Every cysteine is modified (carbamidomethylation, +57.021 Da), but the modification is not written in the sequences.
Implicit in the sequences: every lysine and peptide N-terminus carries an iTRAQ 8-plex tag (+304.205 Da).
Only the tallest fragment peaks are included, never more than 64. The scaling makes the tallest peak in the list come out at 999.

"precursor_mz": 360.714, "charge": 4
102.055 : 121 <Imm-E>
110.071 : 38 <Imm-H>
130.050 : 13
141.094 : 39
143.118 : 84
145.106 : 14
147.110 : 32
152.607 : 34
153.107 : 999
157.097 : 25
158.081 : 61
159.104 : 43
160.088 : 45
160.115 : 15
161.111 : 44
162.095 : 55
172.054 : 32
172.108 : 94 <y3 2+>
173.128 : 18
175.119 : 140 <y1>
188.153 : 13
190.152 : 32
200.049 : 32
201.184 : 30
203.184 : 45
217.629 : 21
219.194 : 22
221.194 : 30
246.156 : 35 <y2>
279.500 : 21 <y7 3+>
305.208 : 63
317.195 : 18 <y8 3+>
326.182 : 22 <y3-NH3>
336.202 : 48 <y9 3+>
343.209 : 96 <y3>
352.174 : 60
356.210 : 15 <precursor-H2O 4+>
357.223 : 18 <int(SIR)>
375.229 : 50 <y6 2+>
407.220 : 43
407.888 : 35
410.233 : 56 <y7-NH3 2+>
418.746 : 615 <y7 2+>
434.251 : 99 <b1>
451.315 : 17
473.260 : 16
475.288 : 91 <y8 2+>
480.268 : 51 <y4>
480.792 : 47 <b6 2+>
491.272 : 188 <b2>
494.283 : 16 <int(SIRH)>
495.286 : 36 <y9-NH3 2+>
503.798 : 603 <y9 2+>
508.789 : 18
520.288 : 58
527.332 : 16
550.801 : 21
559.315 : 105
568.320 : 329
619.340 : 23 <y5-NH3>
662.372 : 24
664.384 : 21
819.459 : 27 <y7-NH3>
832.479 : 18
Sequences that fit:
#1 EGISIRHPAR (secure)
Mods: only the fixed ones
Formula: C55[13C]7H106N21[15N]O17
Matched intensity: 49%
Bond coverage: 8 of 9
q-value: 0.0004
Protein: Mg-protoporphyrin IX chelatase (chlI, A0A6B9XTZ5)

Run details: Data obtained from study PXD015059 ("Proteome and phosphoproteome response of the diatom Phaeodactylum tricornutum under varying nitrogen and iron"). The sample comes from Phaeodactylum tricornutum. Digestion: trypsin. Analysis was carried out on LTQ Orbitrap Velos.